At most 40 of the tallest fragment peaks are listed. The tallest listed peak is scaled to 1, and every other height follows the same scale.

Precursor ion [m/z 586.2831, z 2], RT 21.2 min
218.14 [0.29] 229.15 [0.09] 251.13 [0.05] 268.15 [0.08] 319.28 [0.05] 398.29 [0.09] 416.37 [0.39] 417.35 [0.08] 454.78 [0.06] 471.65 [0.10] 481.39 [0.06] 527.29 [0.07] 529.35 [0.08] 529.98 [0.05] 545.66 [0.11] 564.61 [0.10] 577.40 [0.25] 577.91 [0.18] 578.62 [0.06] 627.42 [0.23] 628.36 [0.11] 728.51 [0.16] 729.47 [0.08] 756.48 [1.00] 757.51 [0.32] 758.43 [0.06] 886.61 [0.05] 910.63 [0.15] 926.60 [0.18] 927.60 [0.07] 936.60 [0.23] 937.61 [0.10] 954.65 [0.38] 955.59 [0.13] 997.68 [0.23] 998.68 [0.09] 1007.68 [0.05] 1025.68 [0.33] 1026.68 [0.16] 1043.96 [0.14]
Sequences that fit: {"(pyro)-QRETEEPTAK": 0.99}
Mods: cyclisation to pyroglutamate on the N-terminus
Molecular formula: C48H78N14O20
Theoretical neutral mass: 1170.5517 Da
Mass error: -0.0 ppm
Intensity explained: 75%
Bond coverage: 6 of 9
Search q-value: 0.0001
Precursor neutral mass: 1170.552 Da
Order not fixed by the main ion series: Q1-R2, E3-E5
Fragment annotation: 218.14 y2, 251.13 b2-NH3, 268.15 b2, 319.28 y3, 398.29 y4-H2O, 416.37 y4, 417.35 y4 13C, 481.39 b4-NH3, 527.29 y5-H2O, 545.66 y5, 577.40 precursor-H2O 2+, 627.42 b5, 628.36 b5 13C, 728.51 a6, 756.48 b6, 757.51 b6 13C, 886.61 y8-H2O, 926.60 a8, 936.60 b8-H2O, 954.65 b8, 955.59 b8 13C, 1007.68 b9-H2O, 1025.68 b9, 1026.68 b9 13C

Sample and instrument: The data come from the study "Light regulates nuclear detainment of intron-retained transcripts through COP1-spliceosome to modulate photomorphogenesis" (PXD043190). The sample derives from Arabidopsis thaliana. Sample conditions: genotype: DCS4 overexpression (Flag tag); treatment: immunoprecipitation bait DCS4 (Flag tag). The digestion used trypsin. Instrument: Orbitrap Fusion, HCD. Low-resolution MS/MS; allow 0.5 m/z on fragment masses.